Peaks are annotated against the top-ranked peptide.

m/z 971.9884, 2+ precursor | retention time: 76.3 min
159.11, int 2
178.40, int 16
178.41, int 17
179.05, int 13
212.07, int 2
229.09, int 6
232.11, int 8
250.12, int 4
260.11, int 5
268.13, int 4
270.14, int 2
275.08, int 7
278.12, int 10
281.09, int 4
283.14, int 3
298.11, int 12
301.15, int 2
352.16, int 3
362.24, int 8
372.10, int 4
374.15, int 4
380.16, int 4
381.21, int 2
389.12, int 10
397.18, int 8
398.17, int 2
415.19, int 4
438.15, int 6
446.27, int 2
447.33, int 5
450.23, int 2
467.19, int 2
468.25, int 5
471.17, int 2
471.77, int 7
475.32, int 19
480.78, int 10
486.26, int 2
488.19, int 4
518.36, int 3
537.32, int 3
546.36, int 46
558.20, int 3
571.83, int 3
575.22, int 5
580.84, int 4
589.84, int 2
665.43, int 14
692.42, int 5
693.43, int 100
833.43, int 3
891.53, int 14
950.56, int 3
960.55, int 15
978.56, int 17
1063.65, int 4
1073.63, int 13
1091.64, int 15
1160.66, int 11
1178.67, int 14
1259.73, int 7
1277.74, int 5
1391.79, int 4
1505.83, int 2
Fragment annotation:
- 179.05: y1 +C[Carbamidomethyl]
- 278.12: y2 +V
- 438.15: y3 +C[Carbamidomethyl]
- 362.24: b1 +[TMTpro]-G
- 475.32: b2 +I
- 546.36: b3 +A
- 693.43: b4 +F
- 891.53: b6 +PT
- 978.56: b7 +S
- 1091.64: b8 +I
- 1178.67: b9 +S
- 1277.74: b10 +V
- 1391.79: b11 +N
- 1505.83: b12 +N
- 260.11: y2-H2O
- 960.55: b7-H2O
- 1073.63: b8-H2O
- 1160.66: b9-H2O
- 1259.73: b10-H2O
- 447.33: a2
- 518.36: a3
- 665.43: a4
- 950.56: a7
- 1063.65: a8
- 229.09: int(NN)
- 275.08: int(NC[Carbamidomethyl])
- 283.14: int(SVN-H2O)
- 301.15: int(SVN)
- 374.15: int(NC[Carbamidomethyl]V)
- 389.12: int(NNC[Carbamidomethyl])
- 415.19: int(SVNN)
- 486.26: int(PTSIS)
- 488.19: int(VNNC[Carbamidomethyl])
Match: [TMTpro]-GIAFPTSISVNNC[Carbamidomethyl]VC[Carbamidomethyl]
Reliability: 99%
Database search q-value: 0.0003 | Source protein: Proliferation-associated protein 2G4 (PA2G4, Q9UQ80) | Taxon: Homo sapiens | Measured neutral mass: 1941.962 Da | Peptide ends: one end was not made by the enzyme | Order not fixed by the main ion series: P5-T6

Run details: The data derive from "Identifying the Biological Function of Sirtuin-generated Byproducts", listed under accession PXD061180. This one is from Homo sapiens. The sample: strain: HCT116; material: cell lysate; extract: soluble fraction after 48-58 °C heat gradient; multiplexed treatments: water control, O-acetyl-ADP-ribose, ADP-ribose, nicotinamide, NAD, AMP (1 mM each). Protein cleavage by trypsin. Data were collected with HCD fragmentation on Orbitrap Fusion Lumos.